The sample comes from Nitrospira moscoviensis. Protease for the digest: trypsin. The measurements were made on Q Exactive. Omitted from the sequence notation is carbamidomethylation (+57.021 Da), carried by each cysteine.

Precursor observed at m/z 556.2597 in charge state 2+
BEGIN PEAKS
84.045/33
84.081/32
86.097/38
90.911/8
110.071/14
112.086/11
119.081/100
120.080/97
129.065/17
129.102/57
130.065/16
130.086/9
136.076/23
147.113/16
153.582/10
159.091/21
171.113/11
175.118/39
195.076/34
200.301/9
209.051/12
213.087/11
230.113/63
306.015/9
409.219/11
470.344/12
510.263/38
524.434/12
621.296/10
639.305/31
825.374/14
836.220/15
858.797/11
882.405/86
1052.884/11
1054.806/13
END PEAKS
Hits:
* TQGWETSFR - 99%
Mods: none; Elemental formula: C49H70N14O16; Calculated mass: 1110.5094 Da; Share of listed intensity explained: 49%; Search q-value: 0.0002; Protein's organism: Nitrospira moscoviensis
Assignments:
y1	175.118
y3	409.219
y4	510.263
y5	639.305
y6	825.374
y7	882.405
b2	230.113
y5-18	621.296
b2-17	213.087
Imm-E-18	84.045
Imm-R-17	112.086
Imm-F	120.080
Imm-W	159.091